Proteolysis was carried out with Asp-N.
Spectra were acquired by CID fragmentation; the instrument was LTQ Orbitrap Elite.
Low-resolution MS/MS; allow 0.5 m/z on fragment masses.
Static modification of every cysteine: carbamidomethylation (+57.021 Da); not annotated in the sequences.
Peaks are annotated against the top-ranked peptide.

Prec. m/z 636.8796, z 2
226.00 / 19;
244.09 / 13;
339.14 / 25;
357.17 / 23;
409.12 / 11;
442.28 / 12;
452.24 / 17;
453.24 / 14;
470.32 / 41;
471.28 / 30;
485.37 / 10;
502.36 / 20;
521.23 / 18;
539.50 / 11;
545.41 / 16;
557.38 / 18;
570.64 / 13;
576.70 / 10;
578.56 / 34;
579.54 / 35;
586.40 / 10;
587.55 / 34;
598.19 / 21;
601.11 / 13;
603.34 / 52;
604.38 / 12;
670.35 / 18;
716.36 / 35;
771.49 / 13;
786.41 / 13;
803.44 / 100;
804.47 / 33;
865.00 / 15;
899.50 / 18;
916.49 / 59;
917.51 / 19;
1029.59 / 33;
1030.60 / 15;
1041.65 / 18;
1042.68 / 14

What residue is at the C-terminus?
Valine [V].

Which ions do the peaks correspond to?
502.36 (y5), 603.34 (y6 +T), 716.36 (y7 +L), 803.44 (y8 +S), 916.49 (y9 +L), 1029.59 (y10 +L), 579.54 (y11 2+ +K), 244.09 (b2 +DK), 357.17 (b3 +L), 470.32 (b4 +L), 557.38 (b5 +S), 670.35 (b6 +L), 771.49 (b7 +T), 899.50 (b8 +K), 1041.65 (b10 +AA), 578.56 (b11 2+ +N), 786.41 (y8-NH3), 226.00 (b2-H2O), 339.14 (b3-H2O), 452.24 (b4-H2O), 442.28 (a4), 604.38 (y6 M+1), 804.47 (y8 M+1), 917.51 (y9 M+1), 1030.60 (y10 M+1), 1042.68 (b10 M+1)

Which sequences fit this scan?
DKLLSLTKAANV
P(correct): 99%

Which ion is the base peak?
The annotation at m/z 803.44 is y8, which stands for the last 8 residues (SLTKAANV), charge 1+.

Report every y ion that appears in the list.
y5, y6, y7, y8, y9, y10 and y11.

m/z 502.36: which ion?
m/z 502.36: y5, the last 5 residues (KAANV), charge 1+.